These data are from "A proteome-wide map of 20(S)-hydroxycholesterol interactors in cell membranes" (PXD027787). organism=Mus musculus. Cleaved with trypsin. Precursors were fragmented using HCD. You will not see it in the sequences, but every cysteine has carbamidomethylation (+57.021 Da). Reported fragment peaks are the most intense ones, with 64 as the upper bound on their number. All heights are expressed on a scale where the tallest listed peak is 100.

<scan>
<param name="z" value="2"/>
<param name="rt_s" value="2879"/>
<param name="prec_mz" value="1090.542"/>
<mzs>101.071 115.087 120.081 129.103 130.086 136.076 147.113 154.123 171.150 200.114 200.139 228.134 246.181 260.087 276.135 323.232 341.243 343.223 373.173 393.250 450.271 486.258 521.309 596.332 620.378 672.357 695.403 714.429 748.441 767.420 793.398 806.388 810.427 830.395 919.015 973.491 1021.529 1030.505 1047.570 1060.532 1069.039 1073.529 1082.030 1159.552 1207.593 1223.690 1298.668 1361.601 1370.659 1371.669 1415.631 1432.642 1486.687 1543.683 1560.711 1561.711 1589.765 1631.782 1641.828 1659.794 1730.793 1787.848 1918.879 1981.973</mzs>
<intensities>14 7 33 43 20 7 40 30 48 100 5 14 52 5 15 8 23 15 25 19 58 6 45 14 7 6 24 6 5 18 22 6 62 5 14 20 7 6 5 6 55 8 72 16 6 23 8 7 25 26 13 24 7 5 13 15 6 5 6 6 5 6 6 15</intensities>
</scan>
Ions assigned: 101.071 (imm. Q); 120.081 (imm. F); 129.103 (y1-H2O); 130.086 (y1-NH3); 136.076 (imm. Y); 147.113 (y1); 200.114 (b1); 200.139 (internal-QV-CO); 228.134 (internal-QV); 246.181 (y2); 276.135 (internal-AGF); 393.250 (y3); 450.271 (y4); 521.309 (y5); 596.332 (b4); 620.378 (y6); 695.403 (b5); 748.441 (y7); 793.398 (b6-NH3); 810.427 (b6); 830.395 (b14^2); 973.491 (b7); 1021.529 (y10); 1030.505 (b8); 1082.030 (p-NH3^2); 1159.552 (b9); 1207.593 (y12); 1370.659 (y13); 1371.669 (y13 13C); 1415.631 (b12-NH3); 1432.642 (b12); 1543.683 (b13-NH3); 1560.711 (b13); 1561.711 (b13 13C); 1631.782 (a14); 1659.794 (b14); 1730.793 (b15); 1787.848 (b16)
Match: (carb)-RPWLVDYGESGEQVAGFVK
Confidence: 0.75
Runners-up: something unlisted, probability 0.25
Observed mass: 2179.069 Da